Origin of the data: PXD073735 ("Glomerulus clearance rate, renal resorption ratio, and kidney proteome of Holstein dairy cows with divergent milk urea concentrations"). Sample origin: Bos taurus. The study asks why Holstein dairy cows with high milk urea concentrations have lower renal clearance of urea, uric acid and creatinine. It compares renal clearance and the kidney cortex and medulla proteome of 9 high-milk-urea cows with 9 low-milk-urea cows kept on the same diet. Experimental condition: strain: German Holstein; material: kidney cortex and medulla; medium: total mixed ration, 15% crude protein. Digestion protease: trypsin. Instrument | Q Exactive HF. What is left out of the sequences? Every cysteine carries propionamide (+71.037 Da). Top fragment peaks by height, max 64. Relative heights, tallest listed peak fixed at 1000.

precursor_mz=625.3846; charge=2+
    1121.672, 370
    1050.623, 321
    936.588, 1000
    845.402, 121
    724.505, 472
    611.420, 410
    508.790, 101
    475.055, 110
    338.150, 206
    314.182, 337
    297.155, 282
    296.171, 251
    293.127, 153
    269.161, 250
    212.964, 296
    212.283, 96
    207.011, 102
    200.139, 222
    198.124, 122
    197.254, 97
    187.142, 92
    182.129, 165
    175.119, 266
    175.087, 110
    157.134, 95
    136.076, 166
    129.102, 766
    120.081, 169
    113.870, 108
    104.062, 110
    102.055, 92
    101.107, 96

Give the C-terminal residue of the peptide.
Arginine, symbol R.

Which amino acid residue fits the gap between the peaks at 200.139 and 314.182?
Gap of 114.043 observed, consistent with residue mass 114.043 for asparagine (N).

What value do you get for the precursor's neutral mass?
Evaluating 2 × (m/z − 1.00728) gives 1248.755 Da.

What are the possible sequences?
KANPDLPILIR (0.99)

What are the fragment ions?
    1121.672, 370 y10
    1050.623, 321 y9
    936.588, 1000 y8
    845.402, 121 ?
    724.505, 472 y6
    611.420, 410 y5
    508.790, 101 ?
    475.055, 110 ?
    338.150, 206 ?
    314.182, 337 b3
    297.155, 282 b3-17
    296.171, 251 b3-18
    293.127, 153 ?
    269.161, 250 ?
    212.964, 296 ?
    212.283, 96 ?
    207.011, 102 ?
    200.139, 222 b2
    198.124, 122 ?
    197.254, 97 ?
    187.142, 92 ?
    182.129, 165 b2-18
    175.119, 266 y1
    175.087, 110 ?
    157.134, 95 ?
    136.076, 166 ?
    129.102, 766 ?
    120.081, 169 ?
    113.870, 108 ?
    104.062, 110 ?
    102.055, 92 ?
    101.107, 96 a1

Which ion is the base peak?
Ion: y8. m/z: 936.588. Corresponds to the last 8 residues (PDLPILIR), charge 1+.

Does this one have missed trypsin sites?
missed=1; after K1.